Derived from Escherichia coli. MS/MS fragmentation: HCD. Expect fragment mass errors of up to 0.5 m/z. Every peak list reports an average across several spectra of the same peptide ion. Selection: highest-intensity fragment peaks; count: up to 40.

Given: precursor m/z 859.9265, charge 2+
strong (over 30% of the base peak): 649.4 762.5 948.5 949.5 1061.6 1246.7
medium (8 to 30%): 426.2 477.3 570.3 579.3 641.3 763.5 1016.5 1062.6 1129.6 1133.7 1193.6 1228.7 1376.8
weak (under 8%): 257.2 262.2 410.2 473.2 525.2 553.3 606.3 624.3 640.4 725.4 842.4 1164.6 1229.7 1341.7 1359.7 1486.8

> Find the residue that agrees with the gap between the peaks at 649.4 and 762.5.
The spacing comes out at 113.1. That corresponds to leucine or isoleucine (L/I), residue mass 113.1.

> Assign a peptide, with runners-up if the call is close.
SQQENALWLATSQSR
ID confidence: confident, 99%

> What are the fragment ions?
* 262.2 = y2+
* 477.3 = y4+
* 649.4 = y6+
* 762.5 = y7+
* 948.5 = y8+
* 1061.6 = y9+
* 1246.7 = y11+
* 473.2 = b4+
* 1228.7 = y11-H2O+
* 1486.8 = y13-NH3+
* 570.3 = b5-NH3+
* 640.4 = b6-H2O+
* 641.3 = b6-NH3+
* 763.5 = y7+ 13C
* 949.5 = y8+ 13C
* 1062.6 = y9+ 13C

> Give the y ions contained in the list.
y2, y4, y6, y7, y8, y9 and y11.